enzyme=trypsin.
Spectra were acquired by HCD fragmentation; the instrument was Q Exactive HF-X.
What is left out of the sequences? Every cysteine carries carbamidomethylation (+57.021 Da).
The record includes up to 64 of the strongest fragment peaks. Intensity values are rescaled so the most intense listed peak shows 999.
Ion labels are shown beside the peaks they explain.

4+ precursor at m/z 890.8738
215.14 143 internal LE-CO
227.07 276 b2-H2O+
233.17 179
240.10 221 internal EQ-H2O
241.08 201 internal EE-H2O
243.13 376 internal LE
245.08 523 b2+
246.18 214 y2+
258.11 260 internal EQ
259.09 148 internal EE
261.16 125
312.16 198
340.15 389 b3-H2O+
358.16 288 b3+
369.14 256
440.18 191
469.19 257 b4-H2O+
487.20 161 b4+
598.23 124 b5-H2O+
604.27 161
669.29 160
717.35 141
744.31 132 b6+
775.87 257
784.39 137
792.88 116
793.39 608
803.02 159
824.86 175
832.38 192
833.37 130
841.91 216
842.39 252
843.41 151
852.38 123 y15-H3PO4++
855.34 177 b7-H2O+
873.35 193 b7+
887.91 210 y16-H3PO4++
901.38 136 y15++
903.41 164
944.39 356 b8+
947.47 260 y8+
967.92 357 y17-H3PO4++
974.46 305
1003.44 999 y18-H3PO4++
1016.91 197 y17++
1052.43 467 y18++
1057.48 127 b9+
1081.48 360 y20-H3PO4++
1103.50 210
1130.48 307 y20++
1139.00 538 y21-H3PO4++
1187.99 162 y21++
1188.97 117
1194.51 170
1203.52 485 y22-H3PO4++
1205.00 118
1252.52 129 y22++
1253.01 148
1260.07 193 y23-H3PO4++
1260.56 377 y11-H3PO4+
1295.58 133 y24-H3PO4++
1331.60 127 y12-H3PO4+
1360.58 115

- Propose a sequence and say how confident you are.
  EDLEEQEALEDGVACADEKAES[+79.9663]DGEEKEEVK
P(correct): 0.99
Runners-up: n/a

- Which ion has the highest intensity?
  m/z 1003.44 is assigned as y18-H3PO4++, that is, the last 18 residues (ACADEKAESDGEEKEEVK), charge 2+ after loss of phosphoric acid.

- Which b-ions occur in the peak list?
  b2, b3, b4, b6, b7, b8 and b9.

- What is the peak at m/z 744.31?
  The peak at m/z 744.31 comes from b6+, that is, the first 6 residues (EDLEEQ), charge 1+.